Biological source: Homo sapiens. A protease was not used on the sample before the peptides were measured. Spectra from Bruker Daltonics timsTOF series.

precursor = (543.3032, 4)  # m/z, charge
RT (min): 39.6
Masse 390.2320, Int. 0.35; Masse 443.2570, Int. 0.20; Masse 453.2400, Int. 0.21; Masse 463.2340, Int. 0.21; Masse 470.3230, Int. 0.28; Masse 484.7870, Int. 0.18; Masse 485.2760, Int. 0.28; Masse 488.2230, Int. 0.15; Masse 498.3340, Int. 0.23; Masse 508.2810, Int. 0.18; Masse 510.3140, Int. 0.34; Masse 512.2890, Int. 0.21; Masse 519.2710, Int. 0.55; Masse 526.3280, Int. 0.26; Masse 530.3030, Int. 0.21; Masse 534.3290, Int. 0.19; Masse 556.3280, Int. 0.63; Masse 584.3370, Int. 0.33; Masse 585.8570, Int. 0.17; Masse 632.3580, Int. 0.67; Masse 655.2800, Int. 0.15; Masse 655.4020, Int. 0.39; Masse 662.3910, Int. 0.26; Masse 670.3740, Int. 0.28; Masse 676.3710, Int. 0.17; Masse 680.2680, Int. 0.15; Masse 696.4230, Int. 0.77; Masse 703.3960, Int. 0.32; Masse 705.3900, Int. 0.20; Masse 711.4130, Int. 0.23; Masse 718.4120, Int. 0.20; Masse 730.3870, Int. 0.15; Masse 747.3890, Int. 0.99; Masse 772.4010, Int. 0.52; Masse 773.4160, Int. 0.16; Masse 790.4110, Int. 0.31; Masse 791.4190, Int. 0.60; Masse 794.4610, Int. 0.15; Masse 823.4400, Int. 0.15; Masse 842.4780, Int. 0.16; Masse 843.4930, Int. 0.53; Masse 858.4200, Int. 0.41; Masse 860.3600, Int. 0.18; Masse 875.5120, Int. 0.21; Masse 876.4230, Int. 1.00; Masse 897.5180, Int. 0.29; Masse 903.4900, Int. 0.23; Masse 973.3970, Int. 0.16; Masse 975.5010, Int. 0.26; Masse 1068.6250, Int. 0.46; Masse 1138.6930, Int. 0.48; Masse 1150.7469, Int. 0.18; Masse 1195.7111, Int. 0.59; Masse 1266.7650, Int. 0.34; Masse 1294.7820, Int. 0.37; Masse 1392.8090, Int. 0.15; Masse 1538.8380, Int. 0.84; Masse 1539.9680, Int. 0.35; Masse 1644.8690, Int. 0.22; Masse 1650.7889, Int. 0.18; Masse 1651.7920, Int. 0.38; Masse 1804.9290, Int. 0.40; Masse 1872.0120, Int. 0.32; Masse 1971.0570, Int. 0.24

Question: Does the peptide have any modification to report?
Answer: No, none.

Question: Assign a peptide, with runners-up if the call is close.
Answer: KAVGGLGKLGKDAVEDLESVGK (near certain)

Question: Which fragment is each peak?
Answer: {"y8+": 876.4230, "y7+": 747.3890, "b16+": 1538.8380, "y6+": 632.3580, "b13+": 1195.7111, "y5+": 519.2710, "y8-H2O+": 858.4200, "b14+": 1294.7820, "y4+": 390.2320, "y19+": 1872.0120, "b15-H2O++": 703.3960, "y9+": 975.5010, "b6+": 526.3280, "y20+": 1971.0570, "a6+": 498.3340, "y16+": 1644.8690, "y14++": 730.3870}

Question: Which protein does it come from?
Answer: Dermcidin (DCD, P81605), residues 75 to 96.